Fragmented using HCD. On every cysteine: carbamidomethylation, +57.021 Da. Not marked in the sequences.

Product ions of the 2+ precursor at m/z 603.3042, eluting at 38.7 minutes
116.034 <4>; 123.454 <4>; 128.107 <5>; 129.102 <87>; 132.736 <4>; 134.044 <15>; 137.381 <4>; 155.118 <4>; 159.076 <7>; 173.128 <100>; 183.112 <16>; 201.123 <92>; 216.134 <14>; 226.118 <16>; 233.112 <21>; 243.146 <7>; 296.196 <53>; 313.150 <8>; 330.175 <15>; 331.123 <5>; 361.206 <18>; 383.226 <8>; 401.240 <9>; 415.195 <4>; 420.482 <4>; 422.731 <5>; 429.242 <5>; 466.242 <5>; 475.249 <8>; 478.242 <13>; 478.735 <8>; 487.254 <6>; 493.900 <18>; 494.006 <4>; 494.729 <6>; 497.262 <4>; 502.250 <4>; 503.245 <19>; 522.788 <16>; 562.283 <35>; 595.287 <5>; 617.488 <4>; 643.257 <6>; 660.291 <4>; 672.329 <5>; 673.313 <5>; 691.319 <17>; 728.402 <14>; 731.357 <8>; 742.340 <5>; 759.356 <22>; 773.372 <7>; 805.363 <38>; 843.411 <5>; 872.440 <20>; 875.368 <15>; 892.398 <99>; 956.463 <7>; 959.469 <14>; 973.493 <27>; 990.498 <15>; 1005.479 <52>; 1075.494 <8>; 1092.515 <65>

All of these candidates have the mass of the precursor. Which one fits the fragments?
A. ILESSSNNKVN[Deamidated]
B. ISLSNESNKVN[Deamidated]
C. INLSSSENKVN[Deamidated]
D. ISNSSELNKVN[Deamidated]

Selected: B, ISLSNESNKVN[Deamidated].

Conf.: secure
Marked peaks: 116.034 -> y1-H2O+ | 134.044 -> y1+ | 173.128 -> a2+ | 183.112 -> b2-H2O+ | 201.123 -> b2+ | 233.112 -> y2+ | 243.146 -> internal NK | 296.196 -> b3-H2O+ | 330.175 -> internal SNK | 331.123 -> internal SNE | 361.206 -> y3+ | 383.226 -> b4-H2O+ | 401.240 -> b4+ | 429.242 -> internal SNKV | 475.249 -> y4+ | 478.242 -> b9-H2O++ | 478.735 -> b9-NH3++ | 487.254 -> b9++ | 494.729 -> y9-NH3++ | 503.245 -> y9++ | 562.283 -> y5+ | 673.313 -> y6-H2O+ | 691.319 -> y6+ | 731.357 -> b7+ | 805.363 -> y7+ | 875.368 -> y8-NH3+ | 892.398 -> y8+ | 956.463 -> b9-NH3+ | 973.493 -> b9+ | 1005.479 -> y9+ | 1075.494 -> y10-NH3+ | 1092.515 -> y10+